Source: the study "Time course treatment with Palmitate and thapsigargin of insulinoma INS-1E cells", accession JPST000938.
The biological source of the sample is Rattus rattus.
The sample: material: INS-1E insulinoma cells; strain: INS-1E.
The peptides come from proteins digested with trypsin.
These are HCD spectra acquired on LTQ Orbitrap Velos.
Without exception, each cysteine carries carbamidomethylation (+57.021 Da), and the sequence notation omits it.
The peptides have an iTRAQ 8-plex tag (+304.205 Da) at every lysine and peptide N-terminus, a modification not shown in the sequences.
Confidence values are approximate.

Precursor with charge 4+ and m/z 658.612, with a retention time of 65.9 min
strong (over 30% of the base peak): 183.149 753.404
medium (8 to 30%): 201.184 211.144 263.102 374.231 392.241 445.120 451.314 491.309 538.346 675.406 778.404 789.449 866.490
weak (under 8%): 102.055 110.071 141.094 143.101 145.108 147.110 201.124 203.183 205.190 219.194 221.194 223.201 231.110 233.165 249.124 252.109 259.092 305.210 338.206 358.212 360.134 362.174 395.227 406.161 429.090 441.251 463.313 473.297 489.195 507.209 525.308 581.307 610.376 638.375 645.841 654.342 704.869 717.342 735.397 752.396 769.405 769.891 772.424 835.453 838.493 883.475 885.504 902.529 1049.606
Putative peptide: SVFDIPIFTEEFLNHSK, probability 0.99
Chemical formula: C109[13C]14H187N27[15N]2O34
Monoisotopic mass: 2630.4206 Da
Explained intensity: 81%
Backbone bonds with an ion: 14 of 16
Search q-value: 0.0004
Protein: High mobility group protein 20A (Hmg20a, A0A8I6ATE6)
Residues whose order the peaks leave open: P6-I7
Identified fragments: 102.055 is immonium E, 110.071 is immonium H, 183.149 is int IP-CO, 211.144 is int IP, 231.110 is int FT-H2O, 249.124 is int FT, 252.109 is int NH, 259.092 is int EE, 263.102 is int FD, 305.210 is cleaved tag, 338.206 is y3++, 358.212 is int PIF, 360.134 is int TEE, 362.174 is int VFD, 392.241 is b1, 395.227 is y4++, 406.161 is int EEF, 451.314 is y1, 463.313 is a2, 473.297 is b2-H2O, 491.309 is b2, 507.209 is int FTEE, 525.308 is y6++, 538.346 is y2, 581.307 is y7-NH3++, 610.376 is a3, 638.375 is b3, 645.841 is y8-NH3++, 654.342 is y8++, 675.406 is y3, 704.869 is y9++, 717.342 is int PIFTEE, 735.397 is b4-H2O, 753.404 is b4, 769.405 is y10-H2O++, 769.891 is y10-NH3++, 772.424 is y4-NH3, 778.404 is y10++, 789.449 is y4, 838.493 is a5, 866.490 is b5, 883.475 is y12++, 885.504 is y5-NH3, 902.529 is y5, 1049.606 is y6